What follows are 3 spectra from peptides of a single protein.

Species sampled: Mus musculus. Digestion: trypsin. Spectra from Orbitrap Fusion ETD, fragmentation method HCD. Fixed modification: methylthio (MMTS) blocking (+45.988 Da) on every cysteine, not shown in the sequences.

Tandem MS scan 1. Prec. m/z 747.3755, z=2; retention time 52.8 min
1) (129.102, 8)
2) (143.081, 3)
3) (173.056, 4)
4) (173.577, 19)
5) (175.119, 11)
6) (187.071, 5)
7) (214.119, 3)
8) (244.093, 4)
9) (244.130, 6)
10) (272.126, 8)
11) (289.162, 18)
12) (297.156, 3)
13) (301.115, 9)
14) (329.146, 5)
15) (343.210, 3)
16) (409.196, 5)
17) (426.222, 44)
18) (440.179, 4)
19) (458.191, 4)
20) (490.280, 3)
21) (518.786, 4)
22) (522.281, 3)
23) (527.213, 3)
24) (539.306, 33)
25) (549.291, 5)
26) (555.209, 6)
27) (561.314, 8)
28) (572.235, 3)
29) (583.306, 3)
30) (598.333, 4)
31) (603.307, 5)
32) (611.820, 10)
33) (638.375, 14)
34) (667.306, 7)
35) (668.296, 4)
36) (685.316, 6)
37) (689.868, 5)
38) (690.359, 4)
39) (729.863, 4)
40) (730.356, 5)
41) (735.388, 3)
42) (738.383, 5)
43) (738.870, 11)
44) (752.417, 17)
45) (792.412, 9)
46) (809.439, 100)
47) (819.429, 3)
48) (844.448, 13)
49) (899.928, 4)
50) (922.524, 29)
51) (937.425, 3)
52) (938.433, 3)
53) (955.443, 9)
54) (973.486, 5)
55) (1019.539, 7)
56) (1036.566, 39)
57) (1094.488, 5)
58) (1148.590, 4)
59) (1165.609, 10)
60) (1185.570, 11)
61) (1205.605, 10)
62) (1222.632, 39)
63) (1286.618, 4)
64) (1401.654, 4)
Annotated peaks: y1+ at 175.12, y2+ at 289.16, y3+ at 426.22, y4+ at 539.31, y5+ at 638.38, y6+ at 752.42, y7+ at 809.44, y8+ at 922.52, y9+ at 1036.57, y9++ at 518.79, y10+ at 1165.61, y10++ at 583.31, y11+ at 1222.63, y11++ at 611.82, y13++ at 689.87, b2+ at 173.06, b3+ at 272.13, b4+ at 329.15, b5+ at 458.19, b6+ at 572.24, b7+ at 685.32, b10+ at 955.44, y3-NH3+ at 409.20, y4-NH3+ at 522.28, y6-NH3+ at 735.39, y7-NH3+ at 792.41, y9-NH3+ at 1019.54, y10-NH3+ at 1148.59, b5-H2O+ at 440.18, b6-NH3+ at 555.21, b7-H2O+ at 667.31, b7-NH3+ at 668.30, a3+ at 244.13, precursor-NH3++ at 738.87, internal-GE at 187.07, internal-NV at 214.12, internal-EN at 244.09, internal-GEN at 301.12
ID: DGVGENLGNVIHNR - 0.99

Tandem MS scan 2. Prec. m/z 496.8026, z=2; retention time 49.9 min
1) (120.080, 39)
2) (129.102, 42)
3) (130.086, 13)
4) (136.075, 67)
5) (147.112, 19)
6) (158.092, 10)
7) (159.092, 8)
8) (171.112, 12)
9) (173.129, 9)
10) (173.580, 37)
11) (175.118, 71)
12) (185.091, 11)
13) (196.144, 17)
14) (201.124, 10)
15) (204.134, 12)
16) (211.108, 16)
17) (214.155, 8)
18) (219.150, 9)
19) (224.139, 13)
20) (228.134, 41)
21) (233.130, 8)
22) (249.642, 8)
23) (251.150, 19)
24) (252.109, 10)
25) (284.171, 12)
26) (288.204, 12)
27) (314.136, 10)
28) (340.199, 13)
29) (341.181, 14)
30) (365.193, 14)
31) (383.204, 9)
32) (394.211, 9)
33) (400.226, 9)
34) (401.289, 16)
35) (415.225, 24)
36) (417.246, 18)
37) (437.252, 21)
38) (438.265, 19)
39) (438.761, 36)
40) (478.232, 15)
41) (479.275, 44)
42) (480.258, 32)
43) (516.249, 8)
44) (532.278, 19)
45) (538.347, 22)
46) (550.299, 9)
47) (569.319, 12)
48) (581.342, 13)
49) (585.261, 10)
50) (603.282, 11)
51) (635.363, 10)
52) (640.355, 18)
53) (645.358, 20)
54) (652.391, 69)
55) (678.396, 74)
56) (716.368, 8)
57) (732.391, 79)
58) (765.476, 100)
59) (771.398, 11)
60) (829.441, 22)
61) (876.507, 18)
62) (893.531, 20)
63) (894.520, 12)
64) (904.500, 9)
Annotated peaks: y1+ at 175.12, y2+ at 288.20, y3+ at 401.29, y4+ at 538.35, y5+ at 652.39, y6+ at 765.48, y7+ at 893.53, b2+ at 228.13, y1-NH3+ at 158.09, y5-NH3+ at 635.36, y7-NH3+ at 876.51, y7-NH3++ at 438.76, b2-NH3+ at 211.11, b4-H2O+ at 437.25, internal-INH at 365.19
ID: VQINHILR - 0.99

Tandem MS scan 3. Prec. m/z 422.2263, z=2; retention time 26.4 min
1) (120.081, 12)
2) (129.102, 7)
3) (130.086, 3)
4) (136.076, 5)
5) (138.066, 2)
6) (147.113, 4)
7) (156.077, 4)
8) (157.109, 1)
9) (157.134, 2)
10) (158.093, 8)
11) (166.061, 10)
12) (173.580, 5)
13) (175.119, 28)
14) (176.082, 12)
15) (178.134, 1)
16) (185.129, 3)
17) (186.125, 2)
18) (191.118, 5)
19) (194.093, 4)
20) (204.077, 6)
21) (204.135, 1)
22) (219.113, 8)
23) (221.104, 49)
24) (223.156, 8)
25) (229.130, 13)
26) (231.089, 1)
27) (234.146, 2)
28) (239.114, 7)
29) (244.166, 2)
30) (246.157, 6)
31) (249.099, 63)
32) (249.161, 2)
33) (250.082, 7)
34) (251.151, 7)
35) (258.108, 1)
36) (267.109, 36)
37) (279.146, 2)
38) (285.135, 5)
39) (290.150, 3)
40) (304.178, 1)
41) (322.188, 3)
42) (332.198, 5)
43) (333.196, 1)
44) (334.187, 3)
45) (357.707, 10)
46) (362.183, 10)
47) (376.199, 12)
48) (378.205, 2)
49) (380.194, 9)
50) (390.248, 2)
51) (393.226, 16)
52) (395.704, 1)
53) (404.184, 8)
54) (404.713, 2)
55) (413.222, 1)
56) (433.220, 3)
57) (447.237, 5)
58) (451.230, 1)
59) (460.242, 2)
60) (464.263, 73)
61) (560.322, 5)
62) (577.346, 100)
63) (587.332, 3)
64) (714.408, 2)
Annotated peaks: y1+ at 175.12, y2+ at 246.16, y3+ at 393.23, y4+ at 464.26, y5+ at 577.35, y6+ at 714.41, y6++ at 357.71, b2+ at 267.11, b3+ at 380.19, b4+ at 451.23, y1-H2O+ at 157.11, y1-NH3+ at 158.09, y2-NH3+ at 229.13, y3-NH3+ at 376.20, y4-NH3+ at 447.24, y5-NH3+ at 560.32, b2-H2O+ at 249.10, b3-H2O+ at 362.18, b4-H2O+ at 433.22, a2+ at 239.11, precursor-H2O++ at 413.22, internal-LA-CO at 157.13, internal-LA at 185.13, internal-AF-CO at 191.12, internal-AF at 219.11, internal-HL-CO at 223.16, internal-HL at 251.15, internal-AFA at 290.15, internal-HLA at 322.19, internal-LAF at 332.20, imm. F at 120.08
ID: EHLAFAR - 0.99

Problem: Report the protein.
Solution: Prominin-2 (Prom2, Q3UUY6).

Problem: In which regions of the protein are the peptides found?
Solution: EHLAFAR (37-43), DGVGENLGNVIHNR (227-240), VQINHILR (718-725).

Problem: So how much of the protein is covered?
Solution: Of the 835 residues in the protein, the peptides cover 29, or 3%.